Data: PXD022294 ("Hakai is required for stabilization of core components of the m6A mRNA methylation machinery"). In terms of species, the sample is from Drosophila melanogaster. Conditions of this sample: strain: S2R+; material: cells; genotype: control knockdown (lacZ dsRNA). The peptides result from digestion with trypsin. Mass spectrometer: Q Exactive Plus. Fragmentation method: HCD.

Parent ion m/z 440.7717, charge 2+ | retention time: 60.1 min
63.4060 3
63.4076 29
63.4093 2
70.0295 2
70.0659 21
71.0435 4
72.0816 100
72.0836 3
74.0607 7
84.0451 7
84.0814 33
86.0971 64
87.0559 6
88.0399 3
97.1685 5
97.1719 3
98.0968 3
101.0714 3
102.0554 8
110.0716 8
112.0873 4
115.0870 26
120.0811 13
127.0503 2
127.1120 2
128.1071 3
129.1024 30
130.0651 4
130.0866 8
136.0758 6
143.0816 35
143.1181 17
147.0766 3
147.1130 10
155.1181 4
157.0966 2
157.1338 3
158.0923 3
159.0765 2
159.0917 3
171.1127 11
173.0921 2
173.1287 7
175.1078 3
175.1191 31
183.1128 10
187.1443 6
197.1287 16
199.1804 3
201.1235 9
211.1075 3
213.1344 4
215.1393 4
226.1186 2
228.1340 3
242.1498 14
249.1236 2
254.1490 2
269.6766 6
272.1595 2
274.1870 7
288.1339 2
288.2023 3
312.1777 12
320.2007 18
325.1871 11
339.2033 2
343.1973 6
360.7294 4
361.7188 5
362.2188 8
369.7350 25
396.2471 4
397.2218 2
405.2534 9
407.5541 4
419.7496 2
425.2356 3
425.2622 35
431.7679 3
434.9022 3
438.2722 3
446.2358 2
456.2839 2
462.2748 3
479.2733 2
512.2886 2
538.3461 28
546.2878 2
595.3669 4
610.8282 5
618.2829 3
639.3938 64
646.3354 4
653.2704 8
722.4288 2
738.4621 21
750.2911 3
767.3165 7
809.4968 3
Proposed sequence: AAVTILHR
Est. probability: 0.99
Calculated mass: 879.5290 Da
Precursor error: -0.2 ppm
Explained intensity: 65%
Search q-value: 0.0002
From protein: TIM2 protein (timeout, Q9NAX2)
Location: 732-739
Neutral mass: 879.529 Da
Fragment matches:
72.0816 → immonium V
74.0607 → immonium T
86.0971 → immonium L/I
110.0716 → immonium H
112.0873 → immonium R-NH3
115.0870 → a2
143.0816 → b2
143.1181 → internal AV-CO
158.0923 → y1-NH3
171.1127 → internal AV
173.1287 → internal VT-CO
175.1191 → y1
183.1128 → internal VT-H2O
187.1443 → internal TI-CO
197.1287 → internal TI-H2O
201.1235 → internal VT
215.1393 → internal TI
242.1498 → b3
254.1490 → internal AVT-H2O
269.6766 → y4++
272.1595 → internal AVT
312.1777 → y2
320.2007 → y5++
325.1871 → b4-H2O
343.1973 → b4
360.7294 → y6-H2O++
369.7350 → y6++
396.2471 → y7-H2O++
405.2534 → y7++
425.2622 → y3
431.7679 → precursor-H2O++
438.2722 → b5-H2O
456.2839 → b5
538.3461 → y4
639.3938 → y5
738.4621 → y6
809.4968 → y7